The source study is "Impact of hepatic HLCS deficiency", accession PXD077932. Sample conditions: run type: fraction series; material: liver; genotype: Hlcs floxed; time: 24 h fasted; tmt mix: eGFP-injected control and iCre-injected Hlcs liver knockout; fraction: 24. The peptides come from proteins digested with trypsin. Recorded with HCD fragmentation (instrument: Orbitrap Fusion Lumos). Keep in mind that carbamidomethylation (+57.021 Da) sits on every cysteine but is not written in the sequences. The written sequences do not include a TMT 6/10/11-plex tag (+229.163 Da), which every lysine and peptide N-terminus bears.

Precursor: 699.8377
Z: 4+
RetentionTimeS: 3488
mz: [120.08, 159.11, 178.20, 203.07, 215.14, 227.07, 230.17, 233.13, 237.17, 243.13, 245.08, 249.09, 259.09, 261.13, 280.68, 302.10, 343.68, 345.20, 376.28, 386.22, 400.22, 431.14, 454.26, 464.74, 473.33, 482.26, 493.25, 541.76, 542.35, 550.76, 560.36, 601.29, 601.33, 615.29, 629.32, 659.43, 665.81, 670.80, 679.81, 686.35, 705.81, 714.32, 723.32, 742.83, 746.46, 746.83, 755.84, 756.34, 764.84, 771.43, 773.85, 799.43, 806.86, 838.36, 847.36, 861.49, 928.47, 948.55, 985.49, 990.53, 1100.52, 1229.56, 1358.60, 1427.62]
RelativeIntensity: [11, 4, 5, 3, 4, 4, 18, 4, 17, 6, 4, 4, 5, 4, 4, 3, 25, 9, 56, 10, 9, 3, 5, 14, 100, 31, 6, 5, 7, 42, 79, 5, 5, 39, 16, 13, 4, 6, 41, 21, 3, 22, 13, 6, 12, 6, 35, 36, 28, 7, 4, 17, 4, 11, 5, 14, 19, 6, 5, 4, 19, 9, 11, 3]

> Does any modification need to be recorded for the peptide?
Yes, specifically oxidation on M13.

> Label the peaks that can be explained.
y1 = 376.28 | y2 = 473.33 | y2^2 = 237.17 | y3 = 560.36 | y3^2 = 280.68 | y4 = 659.43 | y5 = 746.46 | y6 = 861.49 | y7 = 990.53 | b1 = 345.20 | b2 = 482.26 | b3 = 629.32 | b4 = 686.35 | b4^2 = 343.68 | b5 = 799.43 | b5^2 = 400.22 | b6 = 928.47 | b6^2 = 464.74 | b7 = 985.49 | b7^2 = 493.25 | b8 = 1100.52 | b8^2 = 550.76 | b9 = 1229.56 | b9^2 = 615.29 | b10 = 1358.60 | b10^2 = 679.81 | b11^2 = 723.32 | b12^2 = 773.85 | b13^2 = 847.36 | y3-H2O = 542.35 | b8-H2O^2 = 541.76 | b10-H2O^2 = 670.80 | b11-H2O = 1427.62 | b11-H2O^2 = 714.32 | b12-H2O^2 = 764.84 | b13-H2O^2 = 838.36 | a2 = 454.26 | a3 = 601.33 | a5 = 771.43 | int(DS) = 203.07 | int(LE-CO) = 215.14 | int(DE-H2O) = 227.07 | int(M(ox)L-CO) = 233.13 | int(LE) = 243.13 | int(DE) = 245.08 | int(TM(ox)) = 249.09 | int(EE) = 259.09 | int(M(ox)L) = 261.13 | int(EGD) = 302.10 | int(EGDE) = 431.14 | immonium F = 120.08 | cleaved tag = 230.17

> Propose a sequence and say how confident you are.
DHFGLEGDEESTM(ox)LEDSVSPK
Estimated confidence: confident, 99%
Other contenders: n/a

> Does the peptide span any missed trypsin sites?
There are none.

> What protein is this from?
Talin-1 (Tln1, P26039), residues 407 to 427.